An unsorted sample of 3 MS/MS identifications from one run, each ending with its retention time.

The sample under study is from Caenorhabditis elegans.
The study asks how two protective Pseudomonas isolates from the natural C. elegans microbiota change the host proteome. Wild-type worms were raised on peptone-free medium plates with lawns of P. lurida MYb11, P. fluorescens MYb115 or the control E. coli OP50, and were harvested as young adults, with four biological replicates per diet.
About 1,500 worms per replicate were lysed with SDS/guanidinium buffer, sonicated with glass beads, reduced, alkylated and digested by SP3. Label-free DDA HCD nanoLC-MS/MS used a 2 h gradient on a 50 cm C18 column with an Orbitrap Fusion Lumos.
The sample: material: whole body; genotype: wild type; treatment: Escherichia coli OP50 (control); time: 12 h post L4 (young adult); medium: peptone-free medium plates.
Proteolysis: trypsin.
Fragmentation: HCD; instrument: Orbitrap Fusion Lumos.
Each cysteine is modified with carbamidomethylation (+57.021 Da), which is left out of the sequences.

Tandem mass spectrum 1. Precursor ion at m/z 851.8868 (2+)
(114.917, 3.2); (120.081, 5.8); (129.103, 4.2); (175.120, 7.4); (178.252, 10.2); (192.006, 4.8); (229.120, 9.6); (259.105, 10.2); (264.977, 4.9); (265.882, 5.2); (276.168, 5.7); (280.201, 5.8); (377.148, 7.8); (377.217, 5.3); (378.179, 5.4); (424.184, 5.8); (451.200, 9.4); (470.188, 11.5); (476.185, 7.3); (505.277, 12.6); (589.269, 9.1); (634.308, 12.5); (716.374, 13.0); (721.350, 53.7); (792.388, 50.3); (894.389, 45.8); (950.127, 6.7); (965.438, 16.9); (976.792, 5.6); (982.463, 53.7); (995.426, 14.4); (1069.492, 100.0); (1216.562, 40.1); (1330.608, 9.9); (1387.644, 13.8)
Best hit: LDSGNFSW(kyn)ASEQTTR
Conf.: strong, 90%
Next best: none found
Ions assigned: 175.120 = y1 +R | 276.168 = y2 +T | 377.217 = y3 +T | 505.277 = y4 +Q | 721.350 = y6 +SE | 792.388 = y7 +A | 982.463 = y8 +W(kyn) | 1069.492 = y9 +S | 1216.562 = y10 +F | 1330.608 = y11 +N | 1387.644 = y12 +G | 229.120 = b2 +LD | 965.438 = y8-NH3 | 470.188 = b5-NH3 | 259.105 = SGN internal | 120.081 = Imm-F
Recorded at 86.9 min

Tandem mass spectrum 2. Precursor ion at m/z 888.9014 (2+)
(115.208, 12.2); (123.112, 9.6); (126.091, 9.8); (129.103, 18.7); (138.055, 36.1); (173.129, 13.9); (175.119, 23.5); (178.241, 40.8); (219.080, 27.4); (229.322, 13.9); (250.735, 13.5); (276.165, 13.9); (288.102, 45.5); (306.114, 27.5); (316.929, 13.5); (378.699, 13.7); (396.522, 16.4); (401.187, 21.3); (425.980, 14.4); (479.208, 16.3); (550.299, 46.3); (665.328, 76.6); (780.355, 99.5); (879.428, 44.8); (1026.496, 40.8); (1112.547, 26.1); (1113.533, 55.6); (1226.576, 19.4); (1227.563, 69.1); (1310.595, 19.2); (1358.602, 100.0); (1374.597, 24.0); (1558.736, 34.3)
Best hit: AM(ox)SIMNSFVN(deam)DVFER
Conf.: very strong, 99%
Next best: none found
Ions assigned: 175.119 = y1 +R | 550.299 = y4 +VFE | 665.328 = y5 +D | 780.355 = y6 +N(deam) | 879.428 = y7 +V | 1026.496 = y8 +F | 1113.533 = y9 +S | 1227.563 = y10 +N | 1358.602 = y11 +M | 1558.736 = y13 +SI | 219.080 = b2 +AM(ox) | 306.114 = b3 +S | 288.102 = b3-H2O | 401.187 = b4-H2O
Recorded at 130.9 min

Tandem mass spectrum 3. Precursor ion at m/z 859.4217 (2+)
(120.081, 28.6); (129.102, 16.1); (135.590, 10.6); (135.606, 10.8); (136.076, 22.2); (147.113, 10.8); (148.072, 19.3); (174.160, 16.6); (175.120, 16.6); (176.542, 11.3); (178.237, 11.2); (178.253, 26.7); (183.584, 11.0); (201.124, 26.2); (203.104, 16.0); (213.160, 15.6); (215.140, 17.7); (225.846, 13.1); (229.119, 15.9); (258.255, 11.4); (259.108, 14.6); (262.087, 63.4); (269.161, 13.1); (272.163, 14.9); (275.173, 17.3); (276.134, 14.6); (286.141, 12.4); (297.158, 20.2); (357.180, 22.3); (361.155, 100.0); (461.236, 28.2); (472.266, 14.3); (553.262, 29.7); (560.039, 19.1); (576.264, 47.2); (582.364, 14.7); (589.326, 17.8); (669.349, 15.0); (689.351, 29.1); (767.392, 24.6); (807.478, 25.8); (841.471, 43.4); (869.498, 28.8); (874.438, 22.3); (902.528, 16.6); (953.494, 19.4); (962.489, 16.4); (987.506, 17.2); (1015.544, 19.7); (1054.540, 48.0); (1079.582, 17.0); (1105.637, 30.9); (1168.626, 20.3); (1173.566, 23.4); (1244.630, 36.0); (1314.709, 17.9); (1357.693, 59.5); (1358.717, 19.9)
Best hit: M(ox)NVLADALNAIN(deam)NAEK
Conf.: strong, 95%
Next best: none found
Ions assigned: 147.113 = y1 +K | 461.236 = y4 +NAE | 576.264 = y5 +N(deam) | 689.351 = y6 +I | 874.438 = y8 +NA | 987.506 = y9 +L | 1173.566 = y11 +DA | 1244.630 = y12 +A | 1357.693 = y13 +L | 262.087 = b2 +M(ox)N | 361.155 = b3 +V | 129.102 = y1-H2O | 297.158 = b3-CH4SO
Recorded at 125.3 min